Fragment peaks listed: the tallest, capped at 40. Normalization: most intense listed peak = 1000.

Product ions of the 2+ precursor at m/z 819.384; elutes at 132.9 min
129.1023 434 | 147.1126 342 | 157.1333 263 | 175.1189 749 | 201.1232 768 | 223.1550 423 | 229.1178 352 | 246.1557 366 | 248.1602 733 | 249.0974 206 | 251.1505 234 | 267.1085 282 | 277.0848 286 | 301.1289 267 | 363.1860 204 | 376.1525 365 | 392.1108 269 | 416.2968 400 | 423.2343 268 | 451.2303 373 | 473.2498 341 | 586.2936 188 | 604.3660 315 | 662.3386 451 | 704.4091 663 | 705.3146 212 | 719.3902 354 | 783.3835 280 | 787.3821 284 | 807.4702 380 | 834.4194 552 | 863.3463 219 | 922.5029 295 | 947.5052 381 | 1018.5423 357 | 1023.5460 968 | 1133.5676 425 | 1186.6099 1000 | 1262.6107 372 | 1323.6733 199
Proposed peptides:
1. DIM(+15.99)EDAIDDKLDTK [0.99]
Modified residues: oxidation on M3
Molecular formula: C67H112N16O29S
Matched intensity: 41%
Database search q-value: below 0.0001
Protein's organism: Danio rerio
Precursor neutral mass: 1636.753 Da
Annotated peaks:
  129.1023 y1-H2O+
  147.1126 y1+
  201.1232 a2+
  229.1178 b2+
  248.1602 y2+
  363.1860 y3+
  376.1525 b3+
  392.1108 int M(+15.99)ED
  604.3660 y5+
  719.3902 y6+
  787.3821 precursor-CH4SO++
  834.4194 y7+
  947.5052 y8+
  1018.5423 y9+
  1133.5676 y10+
  1262.6107 y11+
Likely co-fragmented peptide: ALEHYTDLYDIKR [z=2] - y1+ 175.1189, y3+ 416.2968, b4+ 451.2303, y6+ 807.4702, y7+ 922.5029, y8+ 1023.5460, y9+ 1186.6099, y10+ 1323.6733

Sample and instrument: Source organism: Danio rerio. Sample conditions: material: whole brain homogenate. Proteolysis was carried out with trypsin. Analysis was carried out on Q Exactive.